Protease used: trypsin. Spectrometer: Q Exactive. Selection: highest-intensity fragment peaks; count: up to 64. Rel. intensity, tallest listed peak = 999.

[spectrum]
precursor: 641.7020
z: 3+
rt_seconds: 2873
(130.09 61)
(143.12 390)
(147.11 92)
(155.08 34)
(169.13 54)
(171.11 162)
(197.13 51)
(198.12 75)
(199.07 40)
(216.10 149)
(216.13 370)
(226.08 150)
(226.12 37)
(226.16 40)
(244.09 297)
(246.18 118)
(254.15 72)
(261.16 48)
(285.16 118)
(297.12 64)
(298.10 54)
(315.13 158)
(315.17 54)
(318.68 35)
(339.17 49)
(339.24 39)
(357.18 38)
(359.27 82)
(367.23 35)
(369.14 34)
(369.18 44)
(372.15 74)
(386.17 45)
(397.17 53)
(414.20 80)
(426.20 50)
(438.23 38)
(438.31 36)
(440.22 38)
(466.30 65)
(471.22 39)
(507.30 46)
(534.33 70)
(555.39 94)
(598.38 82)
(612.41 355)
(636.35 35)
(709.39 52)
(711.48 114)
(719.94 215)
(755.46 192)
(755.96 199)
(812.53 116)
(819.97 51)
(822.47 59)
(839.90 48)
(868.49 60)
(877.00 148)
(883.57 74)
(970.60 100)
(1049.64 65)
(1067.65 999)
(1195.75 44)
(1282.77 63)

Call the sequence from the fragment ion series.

With a charge of 3+, the precursor at m/z 641.7020 amounts to 1922.084 Da as a neutral molecule.

Stepping through the y ions from the C-terminus, beginning from water plus a proton (19.018):
y1 147.11: +128.09 = K
y2 246.18: +99.07 = V
y3 359.27: +113.09 = L/I
y5 555.39: +196.12 = a gap consistent with P + V
y6 612.41: +57.02 = G
y7 711.48: +99.07 = V
y8 812.53: +101.05 = T
y9 883.57: +71.04 = A
y10 970.60: +87.03 = S
y11 1067.65: +97.05 = P
y12 1195.75: +128.10 = K
y13 1282.77: +87.02 = S
Gap between the last y ion and the whole peptide (MH+): 640.32 = a gap (residues unknown)

b ladder (N-terminus first), start = proton (1.007):
b2 171.11: +170.10 = a gap consistent with A + V, or G + L/I
b3 285.16: +114.05 = N
b4 414.20: +129.04 = E

Between the cleavages of b 414.20 and y 1282.77, by the precursor mass: 227.13 = a gap consistent with A + R, or L/I + N, or Q + V

Putting the steps together: <gap 170.10>NE<gap 227.13>SKPSATVG<gap 196.12>LVK. This is not a full sequence. L stands for leucine or isoleucine, which have the same mass.

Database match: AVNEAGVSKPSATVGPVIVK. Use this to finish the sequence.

170.10 Da is AV, whose residues add up to 170.106.
227.13 Da is AGV, whose residues add up to 227.127.
196.12 Da is PV, whose residues add up to 196.121.
Whole peptide: calculated 1922.084 Da, measured 1922.084.

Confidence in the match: near certain
Peak assignments: 147.11 -> y1, 246.18 -> y2, 359.27 -> y3, 555.39 -> y5, 612.41 -> y6, 711.48 -> y7, 812.53 -> y8, 883.57 -> y9, 970.60 -> y10, 1067.65 -> y11, 534.33 -> y11^2, 1195.75 -> y12, 598.38 -> y12^2, 1282.77 -> y13, 719.94 -> y15^2, 755.46 -> y16^2, 819.97 -> y17^2, 877.00 -> y18^2, 171.11 -> b2, 285.16 -> b3, 414.20 -> b4, 130.09 -> y1-NH3, 1049.64 -> y11-H2O, 868.49 -> y18-NH3^2, 397.17 -> b4-NH3, 143.12 -> a2, 155.08 -> internal GP, 169.13 -> internal PV-CO, 197.13 -> internal PV, 198.12 -> internal SK-H2O, 216.10 -> internal NE-CO, 216.13 -> internal SK, 226.08 -> internal NE-H2O, 226.16 -> internal KP, 244.09 -> internal NE, 254.15 -> internal VGP, 297.12 -> internal NEA-H2O, 315.13 -> internal NEA, 315.17 -> internal AGVS, 357.18 -> internal EAGV, 367.23 -> internal GPVI, 372.15 -> internal NEAG, 755.96 -> y16^2+i